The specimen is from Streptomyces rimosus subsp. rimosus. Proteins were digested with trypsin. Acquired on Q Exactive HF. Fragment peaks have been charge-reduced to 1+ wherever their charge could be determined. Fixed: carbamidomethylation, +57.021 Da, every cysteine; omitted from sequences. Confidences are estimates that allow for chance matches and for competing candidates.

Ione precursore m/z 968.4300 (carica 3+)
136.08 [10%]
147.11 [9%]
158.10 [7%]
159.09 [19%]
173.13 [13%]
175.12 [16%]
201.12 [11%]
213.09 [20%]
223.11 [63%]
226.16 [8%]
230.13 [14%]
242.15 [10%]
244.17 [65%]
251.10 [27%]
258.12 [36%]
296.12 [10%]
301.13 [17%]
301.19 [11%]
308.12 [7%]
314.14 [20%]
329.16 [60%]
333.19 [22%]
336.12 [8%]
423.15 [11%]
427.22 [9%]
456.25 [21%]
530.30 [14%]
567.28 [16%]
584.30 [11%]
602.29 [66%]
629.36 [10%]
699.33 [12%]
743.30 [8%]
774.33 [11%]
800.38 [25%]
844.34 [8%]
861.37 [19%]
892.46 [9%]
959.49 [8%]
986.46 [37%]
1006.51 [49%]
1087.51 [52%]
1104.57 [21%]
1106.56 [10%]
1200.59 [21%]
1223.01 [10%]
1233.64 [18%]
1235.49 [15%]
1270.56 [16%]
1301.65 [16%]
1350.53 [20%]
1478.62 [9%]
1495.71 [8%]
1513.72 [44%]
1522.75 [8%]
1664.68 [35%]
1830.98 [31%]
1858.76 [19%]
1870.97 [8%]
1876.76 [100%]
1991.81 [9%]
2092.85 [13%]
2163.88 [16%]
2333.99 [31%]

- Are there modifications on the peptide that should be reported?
  No reportable modification.

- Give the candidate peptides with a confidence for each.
  WAALQGLATDPDGEKDENMSGDGPDSAR
Conf.: 99%

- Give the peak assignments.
  175.12 → y1
333.19 → y3
602.29 → y6
774.33 → y8
861.37 → y9
1235.49 → y12
1350.53 → y13
1478.62 → y14
1664.68 → y16
1876.76 → y18
1991.81 → y19
2092.85 → y20
2163.88 → y21
2333.99 → y23
258.12 → b2
329.16 → b3
844.34 → y9-17
1858.76 → y18-18
1223.01 → y24-17^2
1106.56 → b11-18
230.13 → a2
213.09 → internal-DP
242.15 → internal-LQ
296.12 → internal-TDP-18
314.14 → internal-TDP
159.09 → imm. W

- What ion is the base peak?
  Assignment for m/z 1876.76: y18, i.e. the last 18 residues (PDGEKDENMSGDGPDSAR), charge 1+.